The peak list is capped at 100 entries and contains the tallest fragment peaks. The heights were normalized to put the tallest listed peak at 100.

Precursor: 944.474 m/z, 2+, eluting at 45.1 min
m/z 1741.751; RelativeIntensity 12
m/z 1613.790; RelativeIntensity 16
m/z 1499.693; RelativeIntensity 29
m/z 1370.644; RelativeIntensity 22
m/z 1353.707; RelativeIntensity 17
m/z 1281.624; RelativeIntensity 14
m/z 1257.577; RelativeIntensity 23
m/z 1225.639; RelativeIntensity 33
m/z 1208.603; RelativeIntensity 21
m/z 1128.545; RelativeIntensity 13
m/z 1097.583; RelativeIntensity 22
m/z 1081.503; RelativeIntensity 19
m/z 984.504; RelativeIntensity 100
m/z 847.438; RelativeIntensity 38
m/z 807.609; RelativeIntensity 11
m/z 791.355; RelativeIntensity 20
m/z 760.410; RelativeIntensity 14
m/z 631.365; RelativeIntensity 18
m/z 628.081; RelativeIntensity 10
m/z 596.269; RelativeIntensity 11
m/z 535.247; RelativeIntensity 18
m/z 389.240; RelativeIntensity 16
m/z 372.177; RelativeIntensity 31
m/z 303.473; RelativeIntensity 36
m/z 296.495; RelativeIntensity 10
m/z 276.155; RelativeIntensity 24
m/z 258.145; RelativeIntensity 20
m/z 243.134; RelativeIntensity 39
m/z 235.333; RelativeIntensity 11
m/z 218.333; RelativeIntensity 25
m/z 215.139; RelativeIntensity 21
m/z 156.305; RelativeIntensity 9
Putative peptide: LEEYQQIHSELELEK
Estimated probability: 99%
Mods: none
Theoretical neutral mass: 1886.9262 Da
Matched intensity: 74%
Precursor neutral mass: 1886.933 Da
Order not fixed by the main ion series: L1-E2, E14-K15
Marked peaks: [(215.139, "a2+"), (243.134, "b2+"), (258.145, "y2-H2O+"), (276.155, "y2+"), (372.177, "b3+"), (389.240, "y3+"), (535.247, "b4+"), (631.365, "y5+"), (760.410, "y6+"), (791.355, "b6+"), (847.438, "y7+"), (984.504, "y8+"), (1097.583, "y9+"), (1128.545, "b9+"), (1208.603, "y10-NH3+"), (1225.639, "y10+"), (1257.577, "b10+"), (1353.707, "y11+"), (1370.644, "b11+"), (1499.693, "b12+")]

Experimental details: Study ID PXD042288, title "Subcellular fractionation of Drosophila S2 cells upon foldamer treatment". Material from Drosophila melanogaster was analysed. Sample details: material: cultured cells; medium: Schneider's Drosophila medium; time: 48 h. The protease used was trypsin. Fragmentation by HCD; spectra measured on Q Exactive HF.